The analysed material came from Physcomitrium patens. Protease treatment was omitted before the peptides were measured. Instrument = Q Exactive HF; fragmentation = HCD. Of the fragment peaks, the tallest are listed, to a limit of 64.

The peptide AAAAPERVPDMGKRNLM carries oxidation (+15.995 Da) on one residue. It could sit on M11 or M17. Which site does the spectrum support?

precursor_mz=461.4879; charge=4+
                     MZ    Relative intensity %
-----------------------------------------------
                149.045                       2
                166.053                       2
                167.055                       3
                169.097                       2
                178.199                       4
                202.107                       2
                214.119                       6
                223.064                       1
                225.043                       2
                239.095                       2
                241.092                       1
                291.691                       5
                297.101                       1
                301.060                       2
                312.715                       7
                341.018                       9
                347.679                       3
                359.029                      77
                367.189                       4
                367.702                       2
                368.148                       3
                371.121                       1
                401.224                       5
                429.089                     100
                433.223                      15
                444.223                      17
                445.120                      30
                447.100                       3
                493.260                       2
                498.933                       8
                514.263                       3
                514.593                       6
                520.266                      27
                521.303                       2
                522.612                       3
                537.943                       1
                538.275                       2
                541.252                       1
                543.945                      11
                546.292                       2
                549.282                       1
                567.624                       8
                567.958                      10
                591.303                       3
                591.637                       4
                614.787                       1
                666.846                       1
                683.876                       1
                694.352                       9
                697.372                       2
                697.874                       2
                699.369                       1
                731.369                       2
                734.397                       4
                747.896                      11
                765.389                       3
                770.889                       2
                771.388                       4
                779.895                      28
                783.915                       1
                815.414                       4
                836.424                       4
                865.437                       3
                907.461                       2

The peptide is AAAAPERVPDMGKRNLM[Oxidation], with the modification on M17. The ion evidence from y1 at 166.053, y6++ at 367.702 and y6 at 734.397 matches a modified M17 and not a modification on M11.

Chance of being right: 0.99
Peak assignments: y1 = 166.05; y4 = 549.28; y6 = 734.40; y6++ = 367.70; y7 = 865.44; y7++ = 433.22; y11++ = 666.85; y12++ = 731.37; y13++ = 779.90; y13+++ = 520.27; y14++ = 815.41; y14+++ = 543.95; y15+++ = 567.62; y16+++ = 591.30; b3 = 214.12; y7-CH4SO++ = 401.22; y12-CH4SO++ = 699.37; y13-CH4SO++ = 747.90; y13-H2O++ = 770.89; y13-NH3++ = 771.39; int(PERVPD) = 694.35; y15+++ 13C = 567.96; y16+++ 13C = 591.64